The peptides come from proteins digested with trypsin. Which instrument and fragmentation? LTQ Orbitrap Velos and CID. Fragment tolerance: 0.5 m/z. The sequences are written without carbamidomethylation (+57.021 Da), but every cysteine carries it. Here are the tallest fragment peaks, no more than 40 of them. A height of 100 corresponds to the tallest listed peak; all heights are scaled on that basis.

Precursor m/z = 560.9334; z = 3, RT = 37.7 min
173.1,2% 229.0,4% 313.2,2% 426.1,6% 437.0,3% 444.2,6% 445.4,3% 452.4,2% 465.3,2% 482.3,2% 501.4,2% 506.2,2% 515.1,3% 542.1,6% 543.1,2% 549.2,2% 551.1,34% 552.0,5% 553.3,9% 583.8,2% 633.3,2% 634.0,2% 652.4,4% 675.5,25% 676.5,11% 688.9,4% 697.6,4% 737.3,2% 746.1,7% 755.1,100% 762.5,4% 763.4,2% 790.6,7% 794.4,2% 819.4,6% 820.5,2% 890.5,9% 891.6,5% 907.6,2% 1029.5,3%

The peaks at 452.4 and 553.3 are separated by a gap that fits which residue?
The spacing comes out at 100.9. That corresponds to threonine (T), residue mass 101.0.

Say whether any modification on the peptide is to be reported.
No, there is none to report.

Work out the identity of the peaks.
452.4  y4
553.3  y5 +T
583.8  y10++
697.6  y12++ +QV
755.1  y13++ +D
790.6  y14++ +A
173.1  b2 +TA
746.1  y13-H2O++

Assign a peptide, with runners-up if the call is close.
TADQVHDDFVTFTGK
Estimated probability: 99%

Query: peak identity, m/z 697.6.
m/z 697.6 corresponds to y12++, i.e. the last 12 residues (QVHDDFVTFTGK), charge 2+.

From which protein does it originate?
Cell surface mannoprotein MP65 like (HYQ45_018485, A0A8I3AHF9), residues 193 to 207 (shared; other genes: 3).

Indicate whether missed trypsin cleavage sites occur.
Count: 0.